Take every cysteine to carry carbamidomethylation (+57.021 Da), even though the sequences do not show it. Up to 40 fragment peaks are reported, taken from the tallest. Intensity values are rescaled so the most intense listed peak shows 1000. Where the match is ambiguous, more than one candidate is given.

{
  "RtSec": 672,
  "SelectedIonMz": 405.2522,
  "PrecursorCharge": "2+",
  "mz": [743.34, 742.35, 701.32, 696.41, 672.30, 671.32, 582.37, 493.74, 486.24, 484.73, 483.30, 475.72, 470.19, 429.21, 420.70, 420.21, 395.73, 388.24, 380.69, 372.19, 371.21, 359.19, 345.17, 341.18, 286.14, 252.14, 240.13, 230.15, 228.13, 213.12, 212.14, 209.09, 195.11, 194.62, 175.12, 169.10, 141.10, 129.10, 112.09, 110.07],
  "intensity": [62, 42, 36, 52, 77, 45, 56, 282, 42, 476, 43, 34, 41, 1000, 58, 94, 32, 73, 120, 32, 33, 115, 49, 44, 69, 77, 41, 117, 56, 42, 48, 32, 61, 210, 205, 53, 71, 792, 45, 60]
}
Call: LNVAHKK (90%)
Mods: none
Elemental formula: C36H64N12O9
Precursor mass error: -2.6 ppm
Bond coverage: 3 of 6
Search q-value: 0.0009
Source protein: Receptor-type tyrosine-protein phosphatase C (Ptprc, P06800)
Position in protein: 786-792
Taxon: Mus musculus
Precursor neutral mass: 808.490 Da
Ions assigned: y4 483.30; y5 582.37; y6 696.41; b2 228.13; y1-H2O 129.10; imm H 110.07

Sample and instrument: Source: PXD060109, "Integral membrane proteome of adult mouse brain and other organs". The sample analysed here came from Mus musculus. Recorded for this sample: genotype: wild type; material: lung; extract: integral membrane fraction (carbonate-extracted); time: adult. The protein sample was treated with trypsin for digestion.